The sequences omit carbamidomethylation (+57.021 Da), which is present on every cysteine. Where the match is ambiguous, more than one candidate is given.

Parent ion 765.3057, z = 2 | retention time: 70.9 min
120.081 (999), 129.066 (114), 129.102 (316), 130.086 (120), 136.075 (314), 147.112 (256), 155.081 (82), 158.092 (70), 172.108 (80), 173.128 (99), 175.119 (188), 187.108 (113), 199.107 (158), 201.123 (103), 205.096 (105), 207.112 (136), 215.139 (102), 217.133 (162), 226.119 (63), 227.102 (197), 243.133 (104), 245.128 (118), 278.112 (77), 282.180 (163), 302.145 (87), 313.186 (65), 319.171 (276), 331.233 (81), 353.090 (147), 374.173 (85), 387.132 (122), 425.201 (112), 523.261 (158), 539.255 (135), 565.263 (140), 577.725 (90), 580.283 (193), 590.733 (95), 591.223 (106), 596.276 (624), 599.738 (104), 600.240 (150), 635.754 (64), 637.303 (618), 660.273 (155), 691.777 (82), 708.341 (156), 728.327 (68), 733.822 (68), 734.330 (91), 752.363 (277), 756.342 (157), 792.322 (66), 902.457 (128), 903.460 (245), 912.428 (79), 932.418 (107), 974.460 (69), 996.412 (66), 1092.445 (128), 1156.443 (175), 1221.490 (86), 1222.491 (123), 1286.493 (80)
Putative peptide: FPECGFYGM[Oxidation]YDK (99%)
Chemical formula: C70H92N14O21S2
Share of listed intensity explained: 37%
Protein's organism: Homo sapiens
Annotation:
120.081 999 immonium F
129.066 114 ?
129.102 316 y1-H2O
130.086 120 y1-NH3
136.075 314 immonium Y
147.112 256 y1
155.081 82 ?
158.092 70 ?
172.108 80 ?
173.128 99 ?
175.119 188 ?
187.108 113 ?
199.107 158 ?
201.123 103 ?
205.096 105 ?
207.112 136 ?
215.139 102 ?
217.133 162 a2
226.119 63 ?
227.102 197 ?
243.133 104 ?
245.128 118 b2
278.112 77 ?
282.180 163 ?
302.145 87 ?
313.186 65 ?
319.171 276 ?
331.233 81 ?
353.090 147 ?
374.173 85 b3
387.132 122 PEC internal
425.201 112 y3
523.261 158 ?
539.255 135 ?
565.263 140 y5-CH4SO
577.725 90 ?
580.283 193 ?
590.733 95 ?
591.223 106 b5
596.276 624 ?
599.738 104 ?
600.240 150 ?
635.754 64 ?
637.303 618 ?
660.273 155 ?
691.777 82 y11++
708.341 156 ?
728.327 68 y6-CH4SO
733.822 68 ?
734.330 91 ?
752.363 277 ?
756.342 157 ?
792.322 66 y6
902.457 128 ?
903.460 245 ?
912.428 79 ?
932.418 107 y8-CH4SO
974.460 69 ?
996.412 66 y8
1092.445 128 y9-CH4SO
1156.443 175 y9
1221.490 86 y10-CH4SO
1222.491 123 y10-CH4SO iso1
1286.493 80 ?

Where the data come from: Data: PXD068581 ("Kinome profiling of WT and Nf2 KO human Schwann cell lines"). Sample origin: Homo sapiens. Sample details: strain: hTERT ipn02.3 2lambda Schwann cell line; material: cultured Schwann cells; genotype: NF2 knockout; clone: NF2 knockout clone 3; medium: DMEM with 10% fetal bovine serum; extract: multiplexed kinase inhibitor bead (MIB) enrichment. Digestion: trypsin. Mass spectrometer Q Exactive HF, fragmentation HCD.